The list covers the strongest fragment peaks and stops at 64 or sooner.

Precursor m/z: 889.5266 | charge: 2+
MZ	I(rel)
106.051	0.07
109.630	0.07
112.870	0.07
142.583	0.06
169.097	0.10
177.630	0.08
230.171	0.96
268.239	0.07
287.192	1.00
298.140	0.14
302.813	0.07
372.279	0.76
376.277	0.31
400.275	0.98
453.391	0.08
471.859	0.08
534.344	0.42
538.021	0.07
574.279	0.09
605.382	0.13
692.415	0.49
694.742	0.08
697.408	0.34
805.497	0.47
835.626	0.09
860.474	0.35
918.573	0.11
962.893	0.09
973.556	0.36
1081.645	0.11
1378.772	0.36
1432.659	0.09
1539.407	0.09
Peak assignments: 376.277 is y_1, 534.344 is y_3, 605.382 is y_4, 692.415 is y_5, 805.497 is y_6, 918.573 is y_7, 1081.645 is y_8, 1378.772 is y_11, 287.192 is b_1, 400.275 is b_2, 697.408 is b_5, 860.474 is b_6, 973.556 is b_7, 372.279 is a_2, 169.097 is internal PA, 298.140 is internal PAE, 230.171 is whole tag
Assignment: [TMT6plex]-GLPAEYLLSAGTK[TMT6plex] [very high, 99%]
Mods: a TMT 6/10/11-plex tag on the N-terminus and a TMT 6/10/11-plex tag on K13 | Theoretical neutral mass: 1777.0391 Da | Precursor error: -0.3 ppm | Intensity explained: 85% | Bonds covered: 9 of 12 | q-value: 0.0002 | Measured neutral mass: 1777.039 Da | Specificity: one end was not made by the enzyme | Order taken from the database: P3-E5, G11-T12

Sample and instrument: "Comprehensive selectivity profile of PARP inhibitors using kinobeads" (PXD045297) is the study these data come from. Sample from Homo sapiens. Conditions of this sample: material: lysate mix of HEK293, K-562, HepG2 cells and placenta; method: kinobeads pull-down, TMT labelled. Protein cleavage by trypsin.